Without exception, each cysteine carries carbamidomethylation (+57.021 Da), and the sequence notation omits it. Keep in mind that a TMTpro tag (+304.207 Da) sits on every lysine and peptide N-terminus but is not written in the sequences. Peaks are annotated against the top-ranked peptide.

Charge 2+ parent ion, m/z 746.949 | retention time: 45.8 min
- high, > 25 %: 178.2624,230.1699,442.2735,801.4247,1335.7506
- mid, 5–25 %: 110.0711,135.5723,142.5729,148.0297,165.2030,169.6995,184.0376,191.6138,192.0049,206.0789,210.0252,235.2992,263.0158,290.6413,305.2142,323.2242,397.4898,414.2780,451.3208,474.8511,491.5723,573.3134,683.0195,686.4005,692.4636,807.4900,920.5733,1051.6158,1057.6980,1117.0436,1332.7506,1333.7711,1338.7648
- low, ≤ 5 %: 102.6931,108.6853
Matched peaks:
- 451.3208: y1 +K
- 692.4636: y3 +LQ
- 807.4900: y4 +D
- 920.5733: y5 +L
- 1051.6158: y6 +M
- 442.2735: b1 +H
- 573.3134: b2 +M
- 686.4005: b3 +L
- 801.4247: b4 +D
- 414.2780: a1
- 110.0711: imm H
- 305.2142: whole tag
Peptide call: HMLDLQK
Conf.: confident, 99%
Calculated mass: 1491.8729 Da; Backbone bonds with an ion: 5 of 6; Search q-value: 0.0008; Protein: Endophilin-B2 (Sh3glb2, Q8R3V5); Position in protein: 270-276; Organism: Mus musculus

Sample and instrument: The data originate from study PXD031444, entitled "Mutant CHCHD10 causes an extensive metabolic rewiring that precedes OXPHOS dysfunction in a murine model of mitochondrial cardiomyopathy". The sample originates from Mus musculus. Experimental condition: material: heart. Proteins were subjected to digestion with trypsin. Fragmentation by HCD; spectra measured on Orbitrap Fusion Lumos.